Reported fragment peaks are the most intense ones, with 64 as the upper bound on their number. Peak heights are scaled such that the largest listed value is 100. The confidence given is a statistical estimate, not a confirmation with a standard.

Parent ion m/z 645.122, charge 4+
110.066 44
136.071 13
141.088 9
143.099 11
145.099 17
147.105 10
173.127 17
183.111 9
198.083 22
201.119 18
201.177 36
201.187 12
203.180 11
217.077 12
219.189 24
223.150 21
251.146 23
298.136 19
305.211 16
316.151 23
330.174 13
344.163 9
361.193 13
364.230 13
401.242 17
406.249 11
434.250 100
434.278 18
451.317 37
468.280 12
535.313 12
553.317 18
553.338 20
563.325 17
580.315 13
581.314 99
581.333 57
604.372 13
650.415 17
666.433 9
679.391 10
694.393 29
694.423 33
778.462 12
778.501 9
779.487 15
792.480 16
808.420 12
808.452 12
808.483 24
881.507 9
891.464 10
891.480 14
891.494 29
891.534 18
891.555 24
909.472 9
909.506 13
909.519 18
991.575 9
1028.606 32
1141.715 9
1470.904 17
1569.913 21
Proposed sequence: (itraq8)-EFLNTVVTDIIHLQAQK(itraq8) 0.99
Monoisotopic mass: 2576.4787 Da
Bonds covered: 11 of 16
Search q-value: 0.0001
Stretches of unproven order: L3-N4, V7-I10, A15-Q16
Matched peaks:
305.211 → intact tag
316.151 → internal-VTD
401.242 → internal-TVVT
434.250 → b1+
451.317 → y1+
553.338 → a2+
581.314 → b2+
650.415 → y3+
778.462 → y4+
808.452 → b4+
881.507 → a5+
891.494 → b5-H2O+
891.555 → y5+
909.506 → b5+
1028.606 → y6+
1141.715 → y7+
1569.913 → y11+

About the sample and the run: Material from Arachis hypogaea was analysed. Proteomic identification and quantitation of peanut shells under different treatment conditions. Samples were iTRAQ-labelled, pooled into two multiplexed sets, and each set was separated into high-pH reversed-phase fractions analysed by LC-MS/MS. enzyme=trypsin. Recorded on TripleTOF 5600.